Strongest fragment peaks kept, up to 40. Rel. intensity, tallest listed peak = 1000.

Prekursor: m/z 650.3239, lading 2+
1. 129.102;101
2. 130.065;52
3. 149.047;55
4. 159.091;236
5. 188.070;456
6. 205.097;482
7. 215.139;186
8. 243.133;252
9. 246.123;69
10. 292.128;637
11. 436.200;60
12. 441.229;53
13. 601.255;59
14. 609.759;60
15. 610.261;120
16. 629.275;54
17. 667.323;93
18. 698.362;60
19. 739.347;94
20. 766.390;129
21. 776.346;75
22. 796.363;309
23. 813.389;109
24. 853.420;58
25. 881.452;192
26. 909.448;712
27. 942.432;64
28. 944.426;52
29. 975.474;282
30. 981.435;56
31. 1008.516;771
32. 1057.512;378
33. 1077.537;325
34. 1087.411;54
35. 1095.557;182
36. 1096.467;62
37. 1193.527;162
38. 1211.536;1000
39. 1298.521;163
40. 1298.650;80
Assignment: LELMDHGIVSW (0.99)
PTMs: none
Precursor error: +0.3 ppm
Intensity explained: 59%
Bonds covered: 9 of 10
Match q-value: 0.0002
Measured neutral mass: 1298.633 Da
Order not fixed by the main ion series: L1-E2
Annotation: 1008.52 [b(9)]; 909.45 [b(8)]; 292.13 [y(2)]; 205.10 [y(1)]; 1057.51 [y(9)]; 1077.54 [b(10)-H2O]; 796.36 [b(7)]; 243.13 [b(2)]; 159.09 [imm. W]; 881.45 [a(8)]; 215.14 [a(2)]; 1095.56 [b(10)]; 813.39 [y(7)]; 739.35 [b(6)]; 698.36 [y(6)]; 944.43 [y(8)]

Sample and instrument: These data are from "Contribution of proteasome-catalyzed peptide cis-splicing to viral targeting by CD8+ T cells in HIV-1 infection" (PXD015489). Origin (species): Homo sapiens. Cells lysed, HLA-I complexes immunoprecipitated with W6/32, peptides acid-eluted, RP-HPLC fractionated (odd/even pools without beta2-microglobulin), label-free LC-MS/MS on Orbitrap Fusion Lumos with de novo sequencing. Sample conditions: strain: C8166; material: T cell line cells; treatment: HIV-1 IIIB infection; extract: HLA class I-bound peptides (W6/32 immunoprecipitation). Digestion: none; peptides measured without protease treatment. The data come from Orbitrap Fusion Lumos.